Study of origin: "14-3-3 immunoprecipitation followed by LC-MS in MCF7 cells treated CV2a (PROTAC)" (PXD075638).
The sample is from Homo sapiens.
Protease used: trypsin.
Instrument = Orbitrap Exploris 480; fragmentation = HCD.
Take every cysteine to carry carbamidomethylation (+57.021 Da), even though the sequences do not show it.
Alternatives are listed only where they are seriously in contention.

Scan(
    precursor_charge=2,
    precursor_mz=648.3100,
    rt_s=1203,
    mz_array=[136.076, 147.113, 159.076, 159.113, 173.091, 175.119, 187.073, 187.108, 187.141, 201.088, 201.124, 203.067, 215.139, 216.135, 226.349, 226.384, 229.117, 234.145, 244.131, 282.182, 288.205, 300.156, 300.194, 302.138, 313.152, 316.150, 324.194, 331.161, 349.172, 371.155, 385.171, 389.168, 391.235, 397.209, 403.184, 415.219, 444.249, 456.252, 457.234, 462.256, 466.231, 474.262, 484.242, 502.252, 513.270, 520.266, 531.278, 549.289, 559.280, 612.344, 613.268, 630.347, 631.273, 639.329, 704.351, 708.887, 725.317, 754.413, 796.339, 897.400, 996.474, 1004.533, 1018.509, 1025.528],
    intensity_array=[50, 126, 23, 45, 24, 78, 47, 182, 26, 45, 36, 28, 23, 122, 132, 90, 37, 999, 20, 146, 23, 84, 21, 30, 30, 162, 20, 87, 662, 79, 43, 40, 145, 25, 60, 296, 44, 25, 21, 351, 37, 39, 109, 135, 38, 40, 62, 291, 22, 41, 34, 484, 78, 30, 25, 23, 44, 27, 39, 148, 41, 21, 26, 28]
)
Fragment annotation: 147.113 y1 +K | 725.317 y6 | 796.339 y7 +A | 897.400 y8 +T | 996.474 y9 +V | 187.073 b2 +GE | 300.156 b3 +L | 159.076 a2
Best match: GELVTASTTCEK
How sure: fairly confident
Modifications: only the fixed ones
Formula: C52H90N14O22S
Monoisotopic mass: 1294.6075 Da
Explained intensity: 9%
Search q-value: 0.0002
From protein: Microtubule-associated tumor suppressor 1 (MTUS1, Q9ULD2)
Protein positions: 966-977
Taxon: Homo sapiens
Order taken from the database: G1-E2, S7-E11